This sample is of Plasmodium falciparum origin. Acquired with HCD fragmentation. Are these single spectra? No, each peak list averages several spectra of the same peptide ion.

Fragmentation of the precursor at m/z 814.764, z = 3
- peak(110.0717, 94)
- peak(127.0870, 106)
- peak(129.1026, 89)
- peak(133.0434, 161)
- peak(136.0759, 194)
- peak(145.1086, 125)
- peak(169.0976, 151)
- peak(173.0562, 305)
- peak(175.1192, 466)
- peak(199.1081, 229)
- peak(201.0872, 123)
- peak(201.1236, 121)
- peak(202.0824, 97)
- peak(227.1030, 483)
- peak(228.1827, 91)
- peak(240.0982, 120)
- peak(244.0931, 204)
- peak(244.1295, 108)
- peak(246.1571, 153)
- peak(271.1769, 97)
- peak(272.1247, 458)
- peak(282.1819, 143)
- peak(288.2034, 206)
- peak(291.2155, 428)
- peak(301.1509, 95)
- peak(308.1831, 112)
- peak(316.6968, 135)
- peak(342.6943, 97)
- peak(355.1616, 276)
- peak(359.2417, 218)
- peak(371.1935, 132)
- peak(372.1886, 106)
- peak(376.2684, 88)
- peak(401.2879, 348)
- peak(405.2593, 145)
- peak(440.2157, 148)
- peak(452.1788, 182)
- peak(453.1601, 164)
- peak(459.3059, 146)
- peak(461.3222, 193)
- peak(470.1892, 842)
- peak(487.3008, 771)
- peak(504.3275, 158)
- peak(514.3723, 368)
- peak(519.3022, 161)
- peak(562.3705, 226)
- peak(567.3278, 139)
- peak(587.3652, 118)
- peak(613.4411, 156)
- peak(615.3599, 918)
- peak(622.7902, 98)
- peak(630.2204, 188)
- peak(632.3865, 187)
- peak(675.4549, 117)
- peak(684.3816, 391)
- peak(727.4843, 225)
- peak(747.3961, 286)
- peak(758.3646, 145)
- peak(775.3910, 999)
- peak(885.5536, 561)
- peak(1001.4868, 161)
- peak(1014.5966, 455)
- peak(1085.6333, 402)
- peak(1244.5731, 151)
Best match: [+144.1021]-TLQQC[+57.0215]PEQDLAEASNVLLLR - 0.99
Elemental formula: C101[13C]3H176N29[15N]O35S
Calculated monoisotopic mass: 2441.2706 Da
Backbone bonds with an ion: 16 of 19
Order taken from the database: P6-E7, Q8-D9, A13-S14
Peak labels: 175.12 = y1, 288.20 = y2, 401.29 = y3, 514.37 = y4, 613.44 = y5, 727.48 = y6, 885.55 = y8, 1014.60 = y9, 1085.63 = y10, 246.16 = b1, 359.24 = b2, 487.30 = b3, 615.36 = b4, 775.39 = b5, 1001.49 = b7, 1244.57 = b9, 271.18 = y2-NH3, 758.36 = b5-NH3, 459.31 = a3, 587.37 = a4, 747.40 = a5, 199.11 = int(PE-CO), 201.09 = int(AE), 202.08 = int(SN), 227.10 = int(PE), 244.09 = int(QD), 272.12 = int(AEA), 301.15 = int(SNV), 355.16 = int(PEQ), 372.19 = int(ASNV), 470.19 = int(PEQD), 133.04 = imm C(cam), 145.11 = whole tag